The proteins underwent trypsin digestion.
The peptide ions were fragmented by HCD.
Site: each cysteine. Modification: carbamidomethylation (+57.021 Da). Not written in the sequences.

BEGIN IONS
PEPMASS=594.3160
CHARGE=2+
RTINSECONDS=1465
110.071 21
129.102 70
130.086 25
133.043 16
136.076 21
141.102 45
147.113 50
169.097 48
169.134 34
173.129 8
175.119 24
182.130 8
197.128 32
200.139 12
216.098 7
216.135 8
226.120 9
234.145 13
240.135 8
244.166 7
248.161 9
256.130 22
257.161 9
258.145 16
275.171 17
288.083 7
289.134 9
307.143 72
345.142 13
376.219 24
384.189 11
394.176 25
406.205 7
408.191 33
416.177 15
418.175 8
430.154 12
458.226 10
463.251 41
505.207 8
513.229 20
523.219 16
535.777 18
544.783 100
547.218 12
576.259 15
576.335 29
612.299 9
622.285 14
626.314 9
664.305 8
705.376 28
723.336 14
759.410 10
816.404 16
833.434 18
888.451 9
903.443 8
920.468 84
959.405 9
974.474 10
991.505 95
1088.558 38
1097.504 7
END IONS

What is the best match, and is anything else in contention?
VPASQELSTQK
P(correct): 99%
Next best: none close

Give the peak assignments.
147.113 [y1], 275.171 [y2], 376.219 [y3], 463.251 [y4], 576.335 [y5], 705.376 [y6], 833.434 [y7], 920.468 [y8], 991.505 [y9], 1088.558 [y10], 544.783 [y10^2], 197.128 [b2], 612.299 [b6], 129.102 [y1-H2O], 130.086 [y1-NH3], 257.161 [y2-H2O], 258.145 [y2-NH3], 816.404 [y7-NH3], 903.443 [y8-NH3], 974.474 [y9-NH3], 535.777 [y10-H2O^2], 169.134 [a2], 141.102 [internal-PA-CO], 169.097 [internal-PA], 216.098 [internal-SQ], 256.130 [internal-PAS], 345.142 [internal-SQE], 384.189 [internal-PASQ], 416.177 [internal-ASQE], 458.226 [internal-SQEL], 513.229 [internal-PASQE], 626.314 [internal-PASQEL]